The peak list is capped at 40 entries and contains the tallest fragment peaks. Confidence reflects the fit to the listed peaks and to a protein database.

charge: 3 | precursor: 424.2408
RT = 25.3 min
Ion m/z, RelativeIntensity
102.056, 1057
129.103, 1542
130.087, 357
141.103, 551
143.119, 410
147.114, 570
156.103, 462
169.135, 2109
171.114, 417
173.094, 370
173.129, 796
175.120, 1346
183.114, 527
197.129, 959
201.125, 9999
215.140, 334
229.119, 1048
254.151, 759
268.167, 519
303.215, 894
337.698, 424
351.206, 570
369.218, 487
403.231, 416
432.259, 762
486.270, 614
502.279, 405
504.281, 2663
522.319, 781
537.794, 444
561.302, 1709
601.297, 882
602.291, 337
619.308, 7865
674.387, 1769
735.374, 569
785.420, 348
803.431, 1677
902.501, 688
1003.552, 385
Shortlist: {"PVATVELEEKR": "99%"}
Chemical formula: C55H95N15O19 | Theoretical neutral mass: 1269.6929 Da | Precursor error: +6.1 ppm | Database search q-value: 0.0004 | Measured neutral mass: 1269.701 Da | Peptide ends: one end was not made by the enzyme
Peak assignments: y(1) 175.120; y(2) 303.215; y(3) 432.259; y(4) 561.302; y(5) 674.387; y(5)^2 337.698; y(6) 803.431; y(7) 902.501; y(8) 1003.552; y(8)^2 502.279; y(9)^2 537.794; b(2) 197.129; b(3) 268.167; b(4) 369.218; y(6)-18 785.420; b(4)-18 351.206; a(2) 169.135; imm(E) 102.056

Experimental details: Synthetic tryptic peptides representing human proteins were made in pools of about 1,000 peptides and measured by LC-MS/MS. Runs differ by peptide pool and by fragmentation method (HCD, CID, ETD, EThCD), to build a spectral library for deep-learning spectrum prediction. Recorded for this sample: run type: standard; material: synthetic tryptic peptide pool. Spectra were recorded on Orbitrap Fusion ETD using HCD fragmentation. No biological sample was used; the peptides were synthesised.